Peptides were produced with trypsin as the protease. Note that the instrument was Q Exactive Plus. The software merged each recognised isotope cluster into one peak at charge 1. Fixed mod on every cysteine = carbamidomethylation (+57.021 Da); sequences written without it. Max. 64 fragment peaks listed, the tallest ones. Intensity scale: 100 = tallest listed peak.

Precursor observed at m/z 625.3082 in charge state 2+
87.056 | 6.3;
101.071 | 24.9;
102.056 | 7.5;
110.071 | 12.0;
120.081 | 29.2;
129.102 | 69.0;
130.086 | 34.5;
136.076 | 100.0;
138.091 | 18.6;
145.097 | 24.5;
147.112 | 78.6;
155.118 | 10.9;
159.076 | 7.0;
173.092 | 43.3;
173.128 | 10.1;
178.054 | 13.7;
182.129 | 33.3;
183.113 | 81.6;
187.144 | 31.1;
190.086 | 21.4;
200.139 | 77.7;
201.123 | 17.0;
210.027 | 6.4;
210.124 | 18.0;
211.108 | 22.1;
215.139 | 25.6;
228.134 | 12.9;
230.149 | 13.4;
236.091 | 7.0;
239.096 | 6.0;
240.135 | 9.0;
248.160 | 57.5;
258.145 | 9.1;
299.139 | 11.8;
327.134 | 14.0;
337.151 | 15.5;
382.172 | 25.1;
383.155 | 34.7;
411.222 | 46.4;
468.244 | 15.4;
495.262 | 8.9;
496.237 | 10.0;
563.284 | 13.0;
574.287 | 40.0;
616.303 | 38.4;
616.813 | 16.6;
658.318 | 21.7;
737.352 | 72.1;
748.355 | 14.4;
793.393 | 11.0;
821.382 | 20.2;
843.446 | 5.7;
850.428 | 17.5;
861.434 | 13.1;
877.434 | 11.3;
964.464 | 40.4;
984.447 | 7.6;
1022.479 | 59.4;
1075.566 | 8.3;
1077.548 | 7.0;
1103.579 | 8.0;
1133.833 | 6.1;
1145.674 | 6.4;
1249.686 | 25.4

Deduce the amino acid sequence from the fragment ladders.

Precursor m/z 625.3082, charge 2+, neutral mass 1248.602 Da.

y series, read from the C-terminus, beginning at water plus a proton (19.018):
y1 147.112: +128.094 = K
y2 248.160: +101.048 = T
y3 411.222: +163.062 = Y
y4 574.287: +163.065 = Y
y5 737.352: +163.065 = Y
y6 850.428: +113.076 = L/I
y8 1022.479: +172.051 = a gap that may be D + G (this step gives no order)
Remaining mass between the last y ion and MH+: 227.13 = a gap that may be A + R, or L/I + N, or Q + V (this step gives no order)

Combined: (227.13 Da)(172.051 Da)LYYYTK. These steps give only the mass of each gap. I and L are not distinguished.

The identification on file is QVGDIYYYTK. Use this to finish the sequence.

227.13 = QV (calculated 227.127)
172.051 = GD (calculated 172.048)
The peptide's calculated mass is 1248.603 Da.

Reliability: firm
Assignments: [(101.071, "a1+"), (129.102, "y1-H2O+"), (130.086, "y1-NH3+"), (136.076, "immonium Y"), (147.112, "y1+"), (200.139, "a2+"), (210.124, "b2-H2O+"), (211.108, "b2-NH3+"), (228.134, "b2+"), (230.149, "y2-H2O+"), (248.160, "y2+"), (299.139, "int(YY-CO)"), (327.134, "int(YY)"), (382.172, "b4-H2O+"), (383.155, "b4-NH3+"), (411.222, "y3+"), (495.262, "b5-H2O+"), (496.237, "b5-NH3+"), (574.287, "y4+"), (616.303, "parent-H2O++"), (658.318, "b6-H2O+"), (737.352, "y5+"), (821.382, "b7-H2O+"), (850.428, "y6+"), (984.447, "b8-H2O+"), (1022.479, "y8+")]